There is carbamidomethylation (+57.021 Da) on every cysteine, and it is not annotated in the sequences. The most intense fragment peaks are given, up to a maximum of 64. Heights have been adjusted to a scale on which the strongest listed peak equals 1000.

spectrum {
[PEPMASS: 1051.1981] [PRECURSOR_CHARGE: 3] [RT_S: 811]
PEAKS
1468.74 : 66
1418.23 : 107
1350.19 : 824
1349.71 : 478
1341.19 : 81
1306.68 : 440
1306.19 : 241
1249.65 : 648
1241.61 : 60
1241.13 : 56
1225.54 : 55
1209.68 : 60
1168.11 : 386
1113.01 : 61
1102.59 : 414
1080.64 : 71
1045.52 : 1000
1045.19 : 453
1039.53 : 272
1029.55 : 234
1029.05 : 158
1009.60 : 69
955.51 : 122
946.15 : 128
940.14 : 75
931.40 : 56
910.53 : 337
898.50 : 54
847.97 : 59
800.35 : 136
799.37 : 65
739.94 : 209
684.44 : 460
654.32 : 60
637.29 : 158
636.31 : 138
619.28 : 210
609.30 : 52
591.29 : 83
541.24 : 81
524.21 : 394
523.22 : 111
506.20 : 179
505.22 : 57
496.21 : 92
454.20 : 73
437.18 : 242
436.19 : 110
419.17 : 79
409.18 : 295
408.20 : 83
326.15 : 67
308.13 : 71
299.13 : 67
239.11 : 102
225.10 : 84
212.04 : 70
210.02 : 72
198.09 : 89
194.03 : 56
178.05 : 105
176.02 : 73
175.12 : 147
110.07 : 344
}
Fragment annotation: 175.12: y1 | 684.44: y6 | 910.53: y8 | 1009.60: y9 | 1080.64: y10 | 1209.68: y11 | 739.94: y13(2+) | 847.97: y15(2+) | 898.50: y16(2+) | 955.51: y17(2+) | 1029.05: y18(2+) | 1102.59: y19(2+) | 1168.11: y20(2+) | 1249.65: y21(2+) | 1306.19: y22(2+) | 1349.71: y23(2+) | 1418.23: y24(2+) | 1468.74: y25(2+) | 454.20: b4 | 541.24: b5 | 654.32: b6 | 1241.13: y21-NH3(2+) | 1341.19: y23-NH3(2+) | 198.09: b2-H2O | 299.13: b3-H2O | 436.19: b4-H2O | 437.18: b4-NH3 | 523.22: b5-H2O | 524.21: b5-NH3 | 636.31: b6-H2O | 637.29: b6-NH3 | 799.37: b7-H2O | 800.35: b7-NH3 | 931.40: b8-NH3 | 1225.54: b10-NH3 | 1113.01: b19-NH3(2+) | 1045.19: prec-H2O(3+) | 1045.52: prec-NH3(3+) | 225.10: int. HS | 239.11: int. TH | 308.13: int. STH-H2O | 326.15: int. STH | 110.07: imm. H | 1029.55: y18(2+) 13C | 1306.68: y22(2+) 13C
Proposed peptide: QSTHSIYMFFNTSELREAVPEPVLLSR - 99%
Modifications: none; Monoisotopic mass: 3150.5808 Da; Bond coverage: 18 of 26; Protein match: Transforming growth factor beta-1 proprotein (TGFB1, P01137); Location: 126-152; Species: Homo sapiens; Precursor neutral mass: 3150.572 Da

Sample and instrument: Species: Homo sapiens. Sample conditions: material: recombinant latency-associated peptide of TGF-beta1. Cleaved with trypsin. Fragmented by HCD.